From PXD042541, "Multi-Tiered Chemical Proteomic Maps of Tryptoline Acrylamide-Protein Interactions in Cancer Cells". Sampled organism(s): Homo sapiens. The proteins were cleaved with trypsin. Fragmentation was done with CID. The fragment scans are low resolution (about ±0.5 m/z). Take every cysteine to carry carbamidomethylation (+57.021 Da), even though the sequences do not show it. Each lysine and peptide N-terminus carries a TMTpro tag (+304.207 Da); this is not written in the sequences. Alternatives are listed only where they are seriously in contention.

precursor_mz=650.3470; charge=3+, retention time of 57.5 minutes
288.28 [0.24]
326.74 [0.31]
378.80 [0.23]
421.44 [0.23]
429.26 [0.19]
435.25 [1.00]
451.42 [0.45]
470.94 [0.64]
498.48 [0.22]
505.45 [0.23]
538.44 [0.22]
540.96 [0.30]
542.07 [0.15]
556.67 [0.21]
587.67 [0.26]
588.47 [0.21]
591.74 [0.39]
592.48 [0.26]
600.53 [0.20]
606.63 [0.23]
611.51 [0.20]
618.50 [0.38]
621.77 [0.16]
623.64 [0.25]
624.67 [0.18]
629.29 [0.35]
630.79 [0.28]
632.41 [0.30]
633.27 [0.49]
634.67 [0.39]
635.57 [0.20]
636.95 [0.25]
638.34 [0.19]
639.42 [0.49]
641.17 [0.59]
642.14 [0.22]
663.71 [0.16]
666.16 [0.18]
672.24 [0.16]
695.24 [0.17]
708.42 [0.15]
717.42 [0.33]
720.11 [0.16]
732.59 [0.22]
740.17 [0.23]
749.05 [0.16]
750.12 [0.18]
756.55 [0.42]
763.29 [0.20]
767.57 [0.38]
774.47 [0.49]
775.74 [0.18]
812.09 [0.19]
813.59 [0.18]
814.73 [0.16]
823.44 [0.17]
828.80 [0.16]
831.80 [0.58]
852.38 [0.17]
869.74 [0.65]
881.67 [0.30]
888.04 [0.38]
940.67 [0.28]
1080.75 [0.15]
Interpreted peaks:
- b4, 869.74
- b12++, 831.80
- b3, 756.55
- b7++, 591.74
- y7, 767.57
- b13++, 888.04
- y8, 881.67
- y10++, 540.96
- b5, 940.67
- y2, 288.28
- y9++, 505.45
- y4, 498.48
- a2, 600.53
- y10, 1080.75
Candidate peptides:
1. YCQIAQNDPGPILR - 0.99
PTMs: only the fixed ones
Calculated mass: 1948.0161 Da
Precursor error: +1.6 ppm
Intensity explained: 26%
Bonds covered: 8 of 13
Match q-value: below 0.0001
Protein: TPR and ankyrin repeat-containing protein 1 (TRANK1, O15050)
Location: 2082-2095
Taxon: Homo sapiens